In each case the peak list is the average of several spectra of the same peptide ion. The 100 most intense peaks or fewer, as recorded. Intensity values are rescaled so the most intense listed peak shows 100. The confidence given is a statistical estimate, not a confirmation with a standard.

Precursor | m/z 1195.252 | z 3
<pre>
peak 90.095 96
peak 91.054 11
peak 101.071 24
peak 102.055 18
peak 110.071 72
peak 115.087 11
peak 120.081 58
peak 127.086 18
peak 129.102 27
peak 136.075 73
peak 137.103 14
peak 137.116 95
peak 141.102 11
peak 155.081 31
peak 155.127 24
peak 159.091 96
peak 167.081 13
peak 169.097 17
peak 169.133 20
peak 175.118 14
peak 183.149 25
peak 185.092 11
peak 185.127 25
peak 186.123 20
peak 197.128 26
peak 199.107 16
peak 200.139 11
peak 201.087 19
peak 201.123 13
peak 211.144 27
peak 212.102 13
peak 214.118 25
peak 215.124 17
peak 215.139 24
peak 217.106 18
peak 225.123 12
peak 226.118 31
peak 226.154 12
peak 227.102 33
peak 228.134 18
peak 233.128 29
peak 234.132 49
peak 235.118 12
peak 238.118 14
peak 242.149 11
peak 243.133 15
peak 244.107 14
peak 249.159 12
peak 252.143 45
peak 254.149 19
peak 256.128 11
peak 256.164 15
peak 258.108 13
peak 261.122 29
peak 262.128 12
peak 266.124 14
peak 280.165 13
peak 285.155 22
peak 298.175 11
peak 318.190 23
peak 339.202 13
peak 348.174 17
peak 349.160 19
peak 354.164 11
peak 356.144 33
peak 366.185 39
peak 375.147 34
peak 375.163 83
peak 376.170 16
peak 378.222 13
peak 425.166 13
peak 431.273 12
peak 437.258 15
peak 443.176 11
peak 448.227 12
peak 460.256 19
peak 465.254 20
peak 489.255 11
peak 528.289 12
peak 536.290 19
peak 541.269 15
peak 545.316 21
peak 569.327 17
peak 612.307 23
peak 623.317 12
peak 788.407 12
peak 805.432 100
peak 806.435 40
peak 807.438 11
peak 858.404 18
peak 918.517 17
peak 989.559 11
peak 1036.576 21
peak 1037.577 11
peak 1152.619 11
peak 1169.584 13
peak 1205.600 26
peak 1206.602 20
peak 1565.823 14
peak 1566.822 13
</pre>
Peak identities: y1 at 155.127, y2 at 318.190, y3 at 431.273, y4 at 545.316, y6 at 805.432, y7 at 918.517, y8 at 989.559, y9 at 1152.619, b2 at 252.143, b3 at 366.185, b4 at 465.254, b4^2+ at 233.128, b5 at 536.290, y1-H2O at 137.116, y4-NH3 at 528.289, y6-NH3 at 788.407, b2-H2O at 234.132, b2-NH3 at 235.118, b3-H2O at 348.174, b3-NH3 at 349.160, b4-NH3 at 448.227, a4 at 437.258, int(NVA) at 285.155, int(PEE) at 356.144, int(PYN) at 375.163, int(PEES) at 443.176, Q immonium at 101.071, E immonium at 102.055, H immonium at 110.071, F immonium at 120.081, Y immonium at 136.075, int(PYN) 13C at 376.170, y6 13C at 806.435, y6 13C2 at 807.438
Peptide candidates:
- DK(+8)NVAVFDTAFHQTMPEESYLYALPYNLYK(+8) | 0.90
Modifications: a heavy SILAC label on K2 and a heavy SILAC label on K30; Molecular formula: C154[13C]12H239N33[15N]4O49S; Share of listed intensity explained: 45%

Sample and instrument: In terms of species, the sample is from Escherichia coli. Fragmentation method: HCD.